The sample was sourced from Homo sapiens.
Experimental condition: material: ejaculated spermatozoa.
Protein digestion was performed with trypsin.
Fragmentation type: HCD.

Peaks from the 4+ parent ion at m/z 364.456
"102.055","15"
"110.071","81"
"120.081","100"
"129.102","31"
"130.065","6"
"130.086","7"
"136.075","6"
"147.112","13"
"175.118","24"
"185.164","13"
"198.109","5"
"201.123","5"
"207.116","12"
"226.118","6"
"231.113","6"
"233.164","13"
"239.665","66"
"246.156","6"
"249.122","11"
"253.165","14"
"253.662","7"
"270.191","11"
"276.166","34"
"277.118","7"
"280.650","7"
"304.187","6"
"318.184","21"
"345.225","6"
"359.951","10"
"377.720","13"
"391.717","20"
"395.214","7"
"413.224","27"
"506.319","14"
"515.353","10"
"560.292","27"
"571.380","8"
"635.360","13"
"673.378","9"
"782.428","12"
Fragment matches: y_1 = 175.118 | y_2 = 276.166 | y_3 = 413.224 | y_3^2+ = 207.116 | y_4 = 560.292 | y_4^2+ = 280.650 | y_5 = 673.378 | b_2 = 270.191 | b_4 = 506.319 | b_4^2+ = 253.662 | b_5 = 635.360 | b_5^2+ = 318.184 | b_6 = 782.428 | b_6^2+ = 391.717 | y_3-H2O = 395.214 | y_3-H2O^2+ = 198.109 | b_2-NH3 = 253.165 | precursor-H2O^4+ = 359.951 | int(EF-CO) = 249.122 | int(EF) = 277.118 | Imm-E = 102.055 | Imm-H = 110.071 | Imm-F = 120.081
Match: LRVHEFIFHTR - 99%
Formula: C68H103N21O15; Calculated monoisotopic mass: 1453.7943 Da; Matched intensity: 69%; Backbone bonds with an ion: 8 of 10; Neutral mass: 1453.795 Da; Residues whose order the peaks leave open: L1-R2, V3-H4